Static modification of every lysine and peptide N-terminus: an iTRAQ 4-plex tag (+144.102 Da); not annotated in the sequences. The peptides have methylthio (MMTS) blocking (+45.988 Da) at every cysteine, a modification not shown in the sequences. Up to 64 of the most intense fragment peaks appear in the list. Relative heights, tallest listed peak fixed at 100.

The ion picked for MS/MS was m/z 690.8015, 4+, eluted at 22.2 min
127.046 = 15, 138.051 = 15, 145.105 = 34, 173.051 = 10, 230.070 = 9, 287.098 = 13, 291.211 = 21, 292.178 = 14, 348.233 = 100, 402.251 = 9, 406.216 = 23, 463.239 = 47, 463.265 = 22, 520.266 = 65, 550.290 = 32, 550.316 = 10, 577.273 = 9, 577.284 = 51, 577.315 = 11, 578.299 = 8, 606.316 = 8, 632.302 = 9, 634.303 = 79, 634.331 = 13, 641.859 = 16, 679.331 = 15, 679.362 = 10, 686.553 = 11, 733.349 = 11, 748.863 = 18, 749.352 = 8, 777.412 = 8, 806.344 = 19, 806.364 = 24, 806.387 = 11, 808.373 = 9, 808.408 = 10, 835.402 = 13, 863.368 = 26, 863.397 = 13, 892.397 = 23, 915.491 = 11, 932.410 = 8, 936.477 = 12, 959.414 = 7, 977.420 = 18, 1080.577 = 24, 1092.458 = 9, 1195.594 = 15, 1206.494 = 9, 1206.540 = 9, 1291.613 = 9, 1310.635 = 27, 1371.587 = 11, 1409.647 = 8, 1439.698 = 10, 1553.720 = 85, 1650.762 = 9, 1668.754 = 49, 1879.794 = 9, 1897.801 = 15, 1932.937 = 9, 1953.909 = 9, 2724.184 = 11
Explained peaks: 287.10 = internal DGN; 291.21 = y1+; 292.18 = b1+; 348.23 = y2+; 406.22 = b3+; 463.24 = b4+; 463.27 = y3+; 520.27 = b5+; 550.29 = y4+; 577.28 = b6+; 632.30 = internal EDDK; 634.30 = b7+; 679.33 = y5+; 686.55 = prec-NH3++++; 748.86 = y11++; 806.36 = b9+; 808.37 = y6+; 863.37 = b10+; 892.40 = y14++; 959.41 = b11-H2O+; 977.42 = b11+; 1080.58 = y7+; 1092.46 = b12+; 1195.59 = y8+; 1206.49 = y23++; 1310.64 = y9+; 1439.70 = y10+; 1553.72 = y12+; 1650.76 = y13-H2O+; 1668.75 = y13+; 1879.79 = y15-H2O+; 1897.80 = y15+
Best match: FGGGGGGGDGNDDGGEDDKEESDGK
Certainty: confident
Mods: only the fixed ones | Calculated monoisotopic mass: 2759.1756 Da | Precursor mass error: +0.5 ppm | Explained intensity: 71% | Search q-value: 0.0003 | Observed mass: 2759.177 Da | Order not shown by the fragments: G8-D9

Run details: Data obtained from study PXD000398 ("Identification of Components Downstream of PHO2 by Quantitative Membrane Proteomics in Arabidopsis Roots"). Sample: Arabidopsis thaliana. Recorded for this sample: material: root; fraction: SCX fraction 48. enzyme=trypsin. The measurements were made on TripleTOF 5600.